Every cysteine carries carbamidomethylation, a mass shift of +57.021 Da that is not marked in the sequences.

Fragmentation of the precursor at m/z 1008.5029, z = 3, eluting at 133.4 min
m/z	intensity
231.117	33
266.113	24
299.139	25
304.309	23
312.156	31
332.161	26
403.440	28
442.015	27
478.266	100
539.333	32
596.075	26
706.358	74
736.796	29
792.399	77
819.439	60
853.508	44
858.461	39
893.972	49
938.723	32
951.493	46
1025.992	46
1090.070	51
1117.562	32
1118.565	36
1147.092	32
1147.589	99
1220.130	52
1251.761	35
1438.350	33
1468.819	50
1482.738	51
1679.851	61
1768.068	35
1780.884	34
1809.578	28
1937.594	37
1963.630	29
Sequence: VMEGPAFNYLDAPATRVTGVDIPMPYAK (prob. 0.90)
Mods: none; Calculated monoisotopic mass: 3022.4933 Da; Precursor mass error: -2.1 ppm; Bond coverage: 8 of 27; Protein match: Pyruvate dehydrogenase E1 component subunit beta (PDHB, A0A671XX00)
Annotated peaks: 231.117 b2; 332.161 a3; 478.266 y4; 706.358 y6; 819.439 y7; 858.461 y16++; 893.972 y17++; 951.493 y18++; 1220.130 y22++

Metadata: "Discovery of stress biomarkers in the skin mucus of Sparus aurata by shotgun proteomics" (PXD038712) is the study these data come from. The sample was prepared from Sparus aurata. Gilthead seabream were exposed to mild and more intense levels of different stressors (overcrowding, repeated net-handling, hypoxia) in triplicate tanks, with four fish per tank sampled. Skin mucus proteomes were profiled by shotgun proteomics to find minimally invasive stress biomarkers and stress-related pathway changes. Recorded for this sample: material: skin mucus; treatment: hypoxia. Enzyme: trypsin. MS instrument: Q Exactive.